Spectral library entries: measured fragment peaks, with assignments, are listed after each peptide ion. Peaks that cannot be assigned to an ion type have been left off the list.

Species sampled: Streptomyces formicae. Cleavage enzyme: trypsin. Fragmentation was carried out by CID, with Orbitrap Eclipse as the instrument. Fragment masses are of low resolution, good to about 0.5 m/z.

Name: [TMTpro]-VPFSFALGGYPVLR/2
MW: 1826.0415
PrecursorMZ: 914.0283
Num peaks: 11
376.4 7 a1
404.2 29 b1
484.2 2 y4
648.5 2 b3
704.5 2 y6
761.4 3 y7
1066.7 2 b7
1179.6 4 y11
1343.8 7 b10
1423.8 100 y13
1424.7 18 y13 13C
Match confidence: 99%

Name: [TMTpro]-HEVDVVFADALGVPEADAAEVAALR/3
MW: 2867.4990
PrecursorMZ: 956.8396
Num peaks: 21
601.4 2 b8 2+
606.9 4 y12 2+
659.0 12 b9 2+
694.4 26 b10 2+
750.9 17 b11 2+
779.4 53 b12 2+
800.4 3 y8
829.0 59 b13 2+
915.5 2 y9
932.8 16 b15-H2O 2+
983.5 2 b6
1149.6 3 y23 2+
1212.6 100 y12
1213.6 41 y12 13C
1220.1 3 b21 2+
1255.6 5 b22 2+
1311.7 5 y13
1312.8 2 y13 13C
1347.8 3 b24 2+
1368.7 14 y14
1657.0 2 b13
Match confidence: 99%